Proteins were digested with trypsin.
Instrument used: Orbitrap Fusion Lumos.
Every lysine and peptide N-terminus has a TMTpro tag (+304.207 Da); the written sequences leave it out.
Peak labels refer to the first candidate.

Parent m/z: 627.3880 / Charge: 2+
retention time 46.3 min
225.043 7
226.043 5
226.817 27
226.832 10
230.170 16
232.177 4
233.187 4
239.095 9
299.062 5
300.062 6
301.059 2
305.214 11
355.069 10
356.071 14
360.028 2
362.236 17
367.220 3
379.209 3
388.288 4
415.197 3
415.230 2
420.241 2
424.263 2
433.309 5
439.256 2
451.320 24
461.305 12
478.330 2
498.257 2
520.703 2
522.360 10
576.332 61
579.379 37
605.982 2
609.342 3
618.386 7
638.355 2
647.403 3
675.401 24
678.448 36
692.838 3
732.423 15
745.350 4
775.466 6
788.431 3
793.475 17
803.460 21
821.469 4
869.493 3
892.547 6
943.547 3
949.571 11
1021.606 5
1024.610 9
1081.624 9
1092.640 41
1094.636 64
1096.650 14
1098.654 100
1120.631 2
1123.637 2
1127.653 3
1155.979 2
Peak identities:
y1 +K 451.32
y2 +A 522.36
y3 +G 579.38
y4 +V 678.45
y5 +D 793.48
y6 +V 892.55
b1 +G 362.24
b2 +V 461.31
b3 +D 576.33
b4 +V 675.40
b5 +G 732.42
b6 +A 803.46
y5-H2O 775.47
a2 433.31
a4 647.40
p-H2O^2 618.39
intact tag 305.21
Likeliest peptide: GVDVGAK
Confidence in the match: firm, 99%
PTMs: only the fixed ones
Chemical formula: C43[13C]14H98N10[15N]4O16
Monoisotopic mass: 1252.7636 Da
Precursor error: -1.7 ppm
Intensity explained: 41%
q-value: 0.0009
Order not fixed by the main ion series: none